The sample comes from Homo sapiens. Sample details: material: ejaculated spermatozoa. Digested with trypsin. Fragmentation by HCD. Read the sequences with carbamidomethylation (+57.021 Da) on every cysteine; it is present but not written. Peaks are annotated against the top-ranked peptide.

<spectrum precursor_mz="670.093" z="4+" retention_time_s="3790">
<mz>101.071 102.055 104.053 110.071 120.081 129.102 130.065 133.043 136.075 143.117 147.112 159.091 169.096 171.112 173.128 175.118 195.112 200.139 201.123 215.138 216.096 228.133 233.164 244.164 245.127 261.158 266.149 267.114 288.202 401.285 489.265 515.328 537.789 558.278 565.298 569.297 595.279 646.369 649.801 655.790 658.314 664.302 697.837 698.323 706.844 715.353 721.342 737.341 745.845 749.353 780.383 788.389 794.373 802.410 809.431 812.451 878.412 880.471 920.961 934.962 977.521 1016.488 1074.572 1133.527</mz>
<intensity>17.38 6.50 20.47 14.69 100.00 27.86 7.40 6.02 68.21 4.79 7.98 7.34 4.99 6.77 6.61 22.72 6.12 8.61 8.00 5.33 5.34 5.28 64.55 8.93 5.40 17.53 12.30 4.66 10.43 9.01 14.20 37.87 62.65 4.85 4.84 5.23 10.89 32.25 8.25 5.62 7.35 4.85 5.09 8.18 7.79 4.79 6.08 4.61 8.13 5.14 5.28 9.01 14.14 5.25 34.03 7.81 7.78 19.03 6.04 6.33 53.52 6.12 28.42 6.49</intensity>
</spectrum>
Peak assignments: 120.081 imm(F) | 136.075 imm(Y) | 233.164 a2 | 537.789 y9 2+ | 977.521 y8 | 515.328 y4 | 809.431 y6 | 646.369 y5 | 1074.572 y9 | 175.118 y1 | 104.053 imm(M) | 880.471 y7 | 261.158 b2 | 101.071 imm(Q) | 110.071 imm(H) | 489.265 y8 2+ | 266.149 internal PPA | 288.202 y2 | 401.285 y3 | 200.139 internal NI-CO | 745.845 b12 2+ | 201.123 internal SL | 173.128 internal SL-CO | 102.055 imm(E) | 1133.527 b9 | 934.962 b16 2+ | 195.112 internal PP | 1016.488 b17 2+ | 216.096 internal QS | 228.133 internal NI | 169.096 internal PA | 737.341 b12-NH3 2+
Candidates, best first:
* FLQSLHEYDKDNIPPAYMNIIR	99%
Modified residues: none; Theoretical neutral mass: 2676.3370 Da; Matched intensity: 75%; Cleavages seen: 12 of 21; Protein: Dynein axonemal heavy chain 7 (DNAH7, Q8WXX0); Protein positions: 2748-2769; Protein's organism: Homo sapiens; Measured neutral mass: 2676.343 Da; Residues whose order the peaks leave open: F1-L2, Q3-D9, K10-N12